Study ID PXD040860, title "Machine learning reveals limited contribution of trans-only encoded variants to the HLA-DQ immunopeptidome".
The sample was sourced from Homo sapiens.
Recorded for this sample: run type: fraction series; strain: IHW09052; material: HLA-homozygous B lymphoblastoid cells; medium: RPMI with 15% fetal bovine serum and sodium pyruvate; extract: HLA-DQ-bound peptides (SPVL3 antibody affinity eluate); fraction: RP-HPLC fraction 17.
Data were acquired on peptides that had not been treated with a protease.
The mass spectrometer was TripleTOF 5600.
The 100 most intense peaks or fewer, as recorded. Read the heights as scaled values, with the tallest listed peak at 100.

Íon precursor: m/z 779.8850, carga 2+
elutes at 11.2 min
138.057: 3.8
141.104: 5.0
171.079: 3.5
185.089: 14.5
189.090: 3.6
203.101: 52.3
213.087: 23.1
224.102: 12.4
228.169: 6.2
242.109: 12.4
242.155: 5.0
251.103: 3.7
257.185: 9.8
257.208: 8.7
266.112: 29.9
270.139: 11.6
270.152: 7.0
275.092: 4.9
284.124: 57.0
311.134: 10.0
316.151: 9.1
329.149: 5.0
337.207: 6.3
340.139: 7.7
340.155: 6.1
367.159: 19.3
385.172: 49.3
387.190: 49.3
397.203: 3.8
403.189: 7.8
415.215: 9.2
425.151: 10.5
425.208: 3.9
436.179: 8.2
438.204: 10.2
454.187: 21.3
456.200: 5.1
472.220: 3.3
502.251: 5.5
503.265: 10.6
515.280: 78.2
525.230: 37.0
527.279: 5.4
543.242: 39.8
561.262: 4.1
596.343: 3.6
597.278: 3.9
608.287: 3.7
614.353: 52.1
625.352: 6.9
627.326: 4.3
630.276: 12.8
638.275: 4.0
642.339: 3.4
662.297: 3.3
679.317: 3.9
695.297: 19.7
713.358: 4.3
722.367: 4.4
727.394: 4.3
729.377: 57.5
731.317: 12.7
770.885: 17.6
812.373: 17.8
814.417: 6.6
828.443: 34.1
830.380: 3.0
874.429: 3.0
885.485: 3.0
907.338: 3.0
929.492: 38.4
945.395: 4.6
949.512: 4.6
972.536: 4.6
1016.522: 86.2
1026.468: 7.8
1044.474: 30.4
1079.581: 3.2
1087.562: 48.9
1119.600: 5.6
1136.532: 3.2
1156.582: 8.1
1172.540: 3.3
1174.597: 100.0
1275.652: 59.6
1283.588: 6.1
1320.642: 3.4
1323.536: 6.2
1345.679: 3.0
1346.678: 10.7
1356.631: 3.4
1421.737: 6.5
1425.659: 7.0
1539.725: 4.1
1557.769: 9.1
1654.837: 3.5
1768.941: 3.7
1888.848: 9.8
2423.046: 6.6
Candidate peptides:
  DPATSASTVDVKPSPS (0.99)
PTMs: none | Monoisotopic mass: 1557.7522 Da | Share of listed intensity explained: 75% | Bond coverage: 13 of 15 | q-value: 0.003 | Protein match: Tax1-binding protein 1 (TAX1BP1, Q86VP1) | Location: 495-510 | Order taken from the database: P13-S14, P15-S16
Matched peaks:
171.08 TS-H2O internal
185.09 a2
189.09 TS internal
203.10 y2
213.09 b2
228.17 VK internal
266.11 b3-H2O
284.12 b3
316.15 TVD internal
367.16 b4-H2O
385.17 b4
387.19 y4
415.22 TVDV internal
454.19 b5-H2O
515.28 y5
525.23 b6-H2O
543.24 b6
596.34 y6-H2O
614.35 y6
630.28 b7
713.36 y15-H2O²⁺
722.37 y15²⁺
729.38 y7
731.32 b8
770.89 prec-H2O²⁺
812.37 b9-H2O
828.44 y8
830.38 b9
929.49 y9
945.40 b10
1016.52 y10
1026.47 b11-H2O
1044.47 b11
1087.56 y11
1156.58 y12-H2O
1174.60 y12
1275.65 y13
1346.68 y14
1356.63 b14